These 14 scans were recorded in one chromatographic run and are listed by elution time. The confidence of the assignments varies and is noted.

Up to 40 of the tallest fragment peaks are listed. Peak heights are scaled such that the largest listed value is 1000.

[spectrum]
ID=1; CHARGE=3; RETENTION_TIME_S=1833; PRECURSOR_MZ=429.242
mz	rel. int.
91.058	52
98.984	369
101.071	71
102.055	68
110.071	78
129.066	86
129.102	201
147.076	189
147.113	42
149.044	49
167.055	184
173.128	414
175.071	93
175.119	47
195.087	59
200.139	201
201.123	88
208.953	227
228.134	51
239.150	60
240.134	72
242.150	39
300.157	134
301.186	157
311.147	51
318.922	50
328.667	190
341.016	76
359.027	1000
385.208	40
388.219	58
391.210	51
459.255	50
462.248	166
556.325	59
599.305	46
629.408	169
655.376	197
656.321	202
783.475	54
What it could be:
1. SSSLQKPVASPGK, probability 99%
Matched intensity: 21% | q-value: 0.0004 | Residues whose order the peaks leave open: S3-Q5, P7-V8, P11-G12
Assigned peaks: y1+ +K 147.11, y3+ +PG 301.19, y4+ +S 388.22, y5+ +A 459.26, y7+ +PV 655.38, y8+ +K 783.48, y11++ +SLQ 556.33, b2+ +SS 175.07, y1-H2O+ 129.10, a2+ 147.08, imm. Q 101.07

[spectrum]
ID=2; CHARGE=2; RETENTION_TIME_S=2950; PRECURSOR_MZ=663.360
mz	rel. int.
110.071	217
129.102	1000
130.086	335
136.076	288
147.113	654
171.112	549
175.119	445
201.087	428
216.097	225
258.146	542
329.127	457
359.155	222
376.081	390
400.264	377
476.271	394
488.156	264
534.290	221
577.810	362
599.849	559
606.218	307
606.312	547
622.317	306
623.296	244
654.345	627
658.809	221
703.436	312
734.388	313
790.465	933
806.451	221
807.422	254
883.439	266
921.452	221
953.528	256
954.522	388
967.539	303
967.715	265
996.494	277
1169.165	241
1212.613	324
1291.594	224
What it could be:
1. IGSNYSVKTVEK selected as M+1, probability 99%
Matched intensity: 49% | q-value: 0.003 | Residues whose order the peaks leave open: V7-K8, T9-E11
Assigned peaks: y1+ +K 147.11, y4+ +TVE 476.27, y6+ +VK 703.44, y7+ +S 790.47, y8+ +Y 953.53, y9++ +N 534.29, y10++ +S 577.81, y11++ +G 606.31, b2+ +IG 171.11, b3+ +S 258.15, y1-H2O+ 129.10, y1-NH3+ 130.09, p-NH3++ 654.35, imm. Y 136.08, y8+ isotope 954.52

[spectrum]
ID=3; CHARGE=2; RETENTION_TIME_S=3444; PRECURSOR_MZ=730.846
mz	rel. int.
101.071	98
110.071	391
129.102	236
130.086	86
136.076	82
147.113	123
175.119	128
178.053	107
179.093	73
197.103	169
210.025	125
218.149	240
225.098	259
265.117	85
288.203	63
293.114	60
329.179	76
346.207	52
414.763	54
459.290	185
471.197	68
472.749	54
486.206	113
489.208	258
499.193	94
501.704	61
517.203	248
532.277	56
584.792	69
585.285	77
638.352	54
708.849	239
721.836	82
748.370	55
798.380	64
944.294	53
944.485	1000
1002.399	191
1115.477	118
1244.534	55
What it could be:
1. YESHPVCADLQAK, probability 99%
Matched intensity: 78% | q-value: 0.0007 | Residues whose order the peaks leave open: Y1-E2, S3-H4, P5-V6, C7-D9
Assigned peaks: y1+ +K 147.11, y2+ +A 218.15, y3+ +Q 346.21, y4+ +L 459.29, y7+ +CAD 748.37, y9+ +PV 944.49, y9++ 472.75, y11++ +SH 584.79, b2+ +YE 293.11, b4+ +SH 517.20, b9+ 1002.40, b9++ 501.70, b10+ +L 1115.48, y1-H2O+ 129.10, y1-NH3+ 130.09, y3-NH3+ 329.18, y10-H2O++ 532.28, b4-H2O+ 499.19, a2+ 265.12, a4+ 489.21, p-H2O++ 721.84, internal SH-CO 197.10, internal SH 225.10, imm. Q 101.07, imm. H 110.07, imm. Y 136.08

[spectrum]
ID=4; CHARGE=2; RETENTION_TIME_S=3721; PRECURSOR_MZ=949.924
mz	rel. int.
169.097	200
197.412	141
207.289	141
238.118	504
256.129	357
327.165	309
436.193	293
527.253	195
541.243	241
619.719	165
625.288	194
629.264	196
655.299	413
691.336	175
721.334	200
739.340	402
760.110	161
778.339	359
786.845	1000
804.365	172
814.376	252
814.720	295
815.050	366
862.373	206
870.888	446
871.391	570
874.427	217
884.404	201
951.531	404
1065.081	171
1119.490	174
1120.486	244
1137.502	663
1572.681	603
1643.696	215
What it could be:
1. ASPAPGSGHPEGPGAHLDMN, probability 90%
Matched intensity: 53% | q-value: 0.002 | Residues whose order the peaks leave open: A1-S2, P5-G8, P10-A15, H16-N20
Assigned peaks: y5+ 629.26, y11+ 1137.50, y16+ 1572.68, y16++ 786.85, y18++ +PA 870.89, b3+ +ASP 256.13, b4+ +A 327.17, b8+ 625.29, y11-H2O+ 1119.49, y18-NH3++ 862.37, b3-H2O+ 238.12, internal PA 169.10, internal PGSGH 436.19, y18++ isotope 871.39

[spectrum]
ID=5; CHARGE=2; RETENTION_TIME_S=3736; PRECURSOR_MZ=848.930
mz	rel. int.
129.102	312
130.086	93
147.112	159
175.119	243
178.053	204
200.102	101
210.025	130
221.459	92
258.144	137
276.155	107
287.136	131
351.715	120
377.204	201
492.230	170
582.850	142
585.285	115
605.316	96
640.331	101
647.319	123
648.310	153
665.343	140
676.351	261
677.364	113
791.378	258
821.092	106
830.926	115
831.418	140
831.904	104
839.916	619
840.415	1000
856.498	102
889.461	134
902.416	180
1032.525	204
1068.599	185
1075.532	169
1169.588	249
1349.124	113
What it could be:
1. QASIQHIQN[Deamidated]AIDTEK, probability 98%
Matched intensity: 72% | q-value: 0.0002 | Residues whose order the peaks leave open: Q1-A2, I4-Q5, I7-Q8
Assigned peaks: y1+ +K 147.11, y2+ +E 276.16, y3+ +T 377.20, y4+ +D 492.23, y5+ +I 605.32, y6+ +A 676.35, y7+ +N[Deamidated] 791.38, y9+ +IQ 1032.53, y10+ +H 1169.59, y10++ 585.29, b2+ +QA 200.10, b3+ +S 287.14, b6+ +IQH 665.34, y1-H2O+ 129.10, y1-NH3+ 130.09, y2-H2O+ 258.14, y8-NH3+ 902.42, b6-H2O+ 647.32, b6-NH3+ 648.31, b8-NH3+ 889.46, b10-NH3+ 1075.53, p-H2O++ 839.92, p-NH3++ 840.42

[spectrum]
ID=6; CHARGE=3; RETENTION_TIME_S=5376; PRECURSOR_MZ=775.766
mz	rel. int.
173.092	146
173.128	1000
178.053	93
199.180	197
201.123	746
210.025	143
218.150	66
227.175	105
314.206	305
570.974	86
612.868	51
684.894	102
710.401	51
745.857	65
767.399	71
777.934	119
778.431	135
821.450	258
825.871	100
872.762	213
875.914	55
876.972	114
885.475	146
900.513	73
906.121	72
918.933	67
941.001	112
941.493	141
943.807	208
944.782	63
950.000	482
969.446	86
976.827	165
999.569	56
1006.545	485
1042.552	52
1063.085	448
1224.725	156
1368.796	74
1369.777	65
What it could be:
1. TVIIEQSWGSPKVTKD[Dehydrated]GVTVAK, probability 65%
2. TVIIEQSWGSPKVT[Dehydrated]KDGVTVAK, probability 10%
3. TVIIEQSWGSPKVTKDGVT[Dehydrated]VAK, probability 10%
These differ only in where the modification sits.
Assigned peaks (top candidate): y2+ +AK 218.15, y9+ 900.51, y12+ +PKV 1224.73, y12++ 612.87, y14++ +GS 684.89, y15++ +W 777.93, y16++ +S 821.45, y17++ +Q 885.48, y18++ +E 950.00, y19++ +I 1006.55, y20++ +I 1063.09, b2+ +TV 201.12, b3+ +I 314.21, y17-NH3++ 876.97, y18-H2O++ 941.00, y18-NH3++ 941.49, a2+ 173.13, internal II-CO 199.18, internal II 227.18, y15++ isotope 778.43

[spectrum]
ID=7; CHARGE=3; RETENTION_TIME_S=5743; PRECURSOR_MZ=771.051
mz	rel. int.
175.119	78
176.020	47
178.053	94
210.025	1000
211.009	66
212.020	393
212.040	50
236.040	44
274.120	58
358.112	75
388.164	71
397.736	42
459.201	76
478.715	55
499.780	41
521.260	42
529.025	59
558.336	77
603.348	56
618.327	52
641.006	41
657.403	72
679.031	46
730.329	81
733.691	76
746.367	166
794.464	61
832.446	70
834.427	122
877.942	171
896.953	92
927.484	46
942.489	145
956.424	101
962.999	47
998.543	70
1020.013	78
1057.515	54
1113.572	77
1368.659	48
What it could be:
1. AGRMGGEAPELALDPVPQDASTK selected as M+1, probability 90%
Matched intensity: 17% | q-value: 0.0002 | Residues whose order the peaks leave open: A1-A8, P9-E10, L11-L13, P15-V16, P17-Q18, D19-K23
Assigned peaks: y5+ 521.26, y7+ +PQ 746.37, y9+ +PV 942.49, y10+ +D 1057.52, b8+ 730.33, b10+ +PE 956.42, b10++ 478.72, b14+ 1368.66

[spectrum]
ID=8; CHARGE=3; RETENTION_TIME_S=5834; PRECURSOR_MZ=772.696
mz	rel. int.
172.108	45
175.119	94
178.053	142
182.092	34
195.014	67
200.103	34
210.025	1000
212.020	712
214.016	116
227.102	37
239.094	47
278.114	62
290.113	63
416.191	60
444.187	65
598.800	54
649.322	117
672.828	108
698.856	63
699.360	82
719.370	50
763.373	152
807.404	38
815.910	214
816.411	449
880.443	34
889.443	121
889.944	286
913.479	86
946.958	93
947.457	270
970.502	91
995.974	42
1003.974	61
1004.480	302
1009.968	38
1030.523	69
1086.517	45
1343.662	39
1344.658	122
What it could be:
1. GSYNDFSFVTHTNREGVPMR selected as M+2, probability 90%
Matched intensity: 42% | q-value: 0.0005 | Residues whose order the peaks leave open: G1-Y3, S7-F8, H11-M19
Assigned peaks: y1+ +R 175.12, y10++ 598.80, y11++ +T 649.32, y12++ +V 698.86, y14++ +SF 815.91, y15++ +F 889.44, y16++ +D 946.96, y17++ +N 1003.97, y14-NH3++ 807.40, y15-H2O++ 880.44, b3-H2O+ 290.11, y12++ isotope 699.36, y14++ isotope 816.41, y15++ isotope 889.94, y16++ isotope 947.46, y17++ isotope 1004.48

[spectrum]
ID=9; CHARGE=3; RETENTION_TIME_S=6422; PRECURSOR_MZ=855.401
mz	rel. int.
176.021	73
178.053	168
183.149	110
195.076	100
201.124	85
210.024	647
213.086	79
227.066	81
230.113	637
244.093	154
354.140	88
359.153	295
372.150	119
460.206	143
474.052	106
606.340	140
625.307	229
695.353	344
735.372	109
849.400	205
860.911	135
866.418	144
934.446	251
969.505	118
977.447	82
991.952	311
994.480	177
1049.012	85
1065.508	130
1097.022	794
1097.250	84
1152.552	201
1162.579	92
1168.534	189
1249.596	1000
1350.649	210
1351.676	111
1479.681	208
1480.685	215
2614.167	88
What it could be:
1. QDQPIDFSEDARPSPCYQLAQR, probability 90%
Matched intensity: 34% | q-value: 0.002 | Residues whose order the peaks leave open: Q1-D2, P4-I5, S8-D10, A11-R12, S14-R22
Assigned peaks: y9+ 1065.51, y10+ +P 1162.58, y12++ +AR 695.35, y15++ +SED 860.91, y16++ +F 934.45, y17++ +D 991.95, y19++ +PI 1097.02, b2+ +QD 244.09, b3+ +Q 372.15, y20-NH3++ 1152.55, b2-NH3+ 227.07, b3-H2O+ 354.14, p-H2O+++ 849.40

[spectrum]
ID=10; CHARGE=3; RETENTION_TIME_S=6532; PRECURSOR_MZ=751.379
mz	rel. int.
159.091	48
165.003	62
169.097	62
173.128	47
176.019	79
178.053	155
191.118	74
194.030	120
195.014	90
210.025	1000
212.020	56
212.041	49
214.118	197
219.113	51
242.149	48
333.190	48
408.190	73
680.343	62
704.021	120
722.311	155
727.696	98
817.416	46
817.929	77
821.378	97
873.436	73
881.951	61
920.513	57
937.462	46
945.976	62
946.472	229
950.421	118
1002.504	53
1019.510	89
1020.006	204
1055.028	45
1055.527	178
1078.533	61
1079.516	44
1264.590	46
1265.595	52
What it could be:
1. AAAFEQLQKWKEVAQDC[Carbamidomethyl]TK selected as M+1, probability 98%
Matched intensity: 42% | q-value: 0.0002 | Residues whose order the peaks leave open: E5-Q6, L7-K9, A14-D16, T18-K19
Assigned peaks: y3+ +C[Carbamidomethyl]TK 408.19, y6+ +AQD 722.31, y7+ +V 821.38, y8+ +E 950.42, y9+ +K 1078.53, y10+ +W 1264.59, y13++ +LQK 817.42, y15++ +EQ 945.98, y16++ +F 1019.51, y17++ +A 1055.03, b3+ +AAA 214.12, b17++ 1002.50, y15-NH3++ 937.46, imm. W 159.09, y15++ isotope 946.47, y16++ isotope 1020.01, y17++ isotope 1055.53, y10+ isotope 1265.60

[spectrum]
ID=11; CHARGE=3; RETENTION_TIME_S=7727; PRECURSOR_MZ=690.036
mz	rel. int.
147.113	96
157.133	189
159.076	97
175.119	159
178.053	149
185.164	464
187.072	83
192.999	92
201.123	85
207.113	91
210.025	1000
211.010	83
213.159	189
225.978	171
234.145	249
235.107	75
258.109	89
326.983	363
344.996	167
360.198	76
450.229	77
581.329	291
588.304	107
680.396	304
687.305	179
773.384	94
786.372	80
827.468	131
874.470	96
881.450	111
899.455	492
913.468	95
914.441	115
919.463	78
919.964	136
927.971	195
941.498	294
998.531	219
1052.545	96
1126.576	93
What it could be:
1. LVTQRDADVQNFVSFISK selected as M+1, probability 99%
Matched intensity: 54% | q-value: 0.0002 | Residues whose order the peaks leave open: L1-V2, T3-D8, S14-I16
Assigned peaks: y1+ +K 147.11, y2+ +S 234.15, y5+ +SFI 581.33, y6+ +V 680.40, y7+ +F 827.47, y8+ +N 941.50, y16++ 927.97, b2+ +LV 213.16, b8+ 899.46, b8++ 450.23, b9+ +V 998.53, b10+ +Q 1126.58, y9-NH3+ 1052.55, y16-NH3++ 919.46, b8-H2O+ 881.45, a2+ 185.16, internal DA-CO 159.08, internal DA 187.07, internal VT 201.12, internal SF-CO 207.11, internal SF 235.11, y16-NH3++ isotope 919.96

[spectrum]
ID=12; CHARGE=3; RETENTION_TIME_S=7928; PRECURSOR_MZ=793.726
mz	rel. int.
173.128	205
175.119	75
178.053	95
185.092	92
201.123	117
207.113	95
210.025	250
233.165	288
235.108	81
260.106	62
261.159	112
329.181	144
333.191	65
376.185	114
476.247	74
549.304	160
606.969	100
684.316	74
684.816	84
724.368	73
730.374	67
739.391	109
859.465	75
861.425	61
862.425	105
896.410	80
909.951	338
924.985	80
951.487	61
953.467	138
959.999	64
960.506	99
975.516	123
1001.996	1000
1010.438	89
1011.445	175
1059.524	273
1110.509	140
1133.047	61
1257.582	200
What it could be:
1. IFDPSPEDIARADNIFTATER selected as M+1, probability 99%
Matched intensity: 46% | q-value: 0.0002 | Residues whose order the peaks leave open: E7-D8, I9-D13, N14-I15, F16-T17, A18-E20
Assigned peaks: y1+ +R 175.12, y4+ +ATE 476.25, y6+ +FT 724.37, y8+ +NI 951.49, y13++ 739.39, y15++ +ED 861.43, y16++ +P 909.95, y17++ +S 953.47, y18++ +P 1002.00, y20++ +FD 1133.05, b2+ +IF 261.16, b3+ +D 376.19, a2+ 233.17, internal PS 185.09

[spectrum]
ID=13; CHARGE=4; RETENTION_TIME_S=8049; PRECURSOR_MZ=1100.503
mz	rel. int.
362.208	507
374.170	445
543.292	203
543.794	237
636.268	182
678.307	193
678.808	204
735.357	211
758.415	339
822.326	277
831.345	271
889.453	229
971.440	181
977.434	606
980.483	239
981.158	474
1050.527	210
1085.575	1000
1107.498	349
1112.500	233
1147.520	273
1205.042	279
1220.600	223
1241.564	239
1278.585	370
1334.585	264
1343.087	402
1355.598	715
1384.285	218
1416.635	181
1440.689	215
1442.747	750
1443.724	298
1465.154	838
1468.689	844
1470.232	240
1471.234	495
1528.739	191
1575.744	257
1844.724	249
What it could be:
1. TFLYSEEQKDNIPFEFDADSLAFDMENDPVMGTHKSTK selected as M+2, probability 90%
Matched intensity: 58% | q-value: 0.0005 | Residues whose order the peaks leave open: T1-L3, Y4-D10, A18-D28, P29-V30, G32-K38
Assigned peaks: y7+ 758.42, y8+ +M 889.45, y10+ +PV 1085.58, y10++ 543.29, y21++ 1147.52, y22++ +D 1205.04, y23++ +F 1278.59, y24++ +E 1343.09, y25++ +F 1416.64, y26++ +P 1465.15, b3+ +TFL 362.21, b10+ 1241.56, b11+ +N 1355.60, b11++ 678.31, b12+ +I 1468.69, y24-NH3++ 1334.59, a12+ 1440.69, internal PFE 374.17, internal PFEFD 636.27, y10++ isotope 543.79, b11++ isotope 678.81

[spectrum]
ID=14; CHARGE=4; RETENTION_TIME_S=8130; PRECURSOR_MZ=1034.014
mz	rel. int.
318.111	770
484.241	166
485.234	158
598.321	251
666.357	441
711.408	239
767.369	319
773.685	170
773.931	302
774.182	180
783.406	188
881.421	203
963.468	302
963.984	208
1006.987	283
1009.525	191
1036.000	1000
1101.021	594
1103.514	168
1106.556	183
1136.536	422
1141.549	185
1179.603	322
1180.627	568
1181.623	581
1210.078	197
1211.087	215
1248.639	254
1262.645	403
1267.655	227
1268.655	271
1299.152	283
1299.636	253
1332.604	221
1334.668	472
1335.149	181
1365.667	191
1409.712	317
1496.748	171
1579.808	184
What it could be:
1. LLDQGALLMGKTNLDEFAMGSGSTDGVFGPVKNPWSYSK selected as M+2, probability 90%
Matched intensity: 33% | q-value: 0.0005 | Residues whose order the peaks leave open: L1-A6, L8-E16, M19-G20, G22-D25, G26-V27, G29-V31, P34-W35, S36-K39
Assigned peaks: y4+ 484.24, y6+ +PW 767.37, y7+ +N 881.42, y8+ +K 1009.53, y11+ +GPV 1262.65, y12+ +F 1409.71, y14++ +GV 783.41, y18++ 963.47, y19++ +S 1006.99, y21++ +MG 1101.02, y22++ +A 1136.54, y23++ +F 1210.08, b6+ 598.32, b7+ +L 711.41

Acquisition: Species in the dataset: Homo sapiens and Mus musculus. Digestion protease: trypsin. Measurements were performed with Q Exactive as the instrument.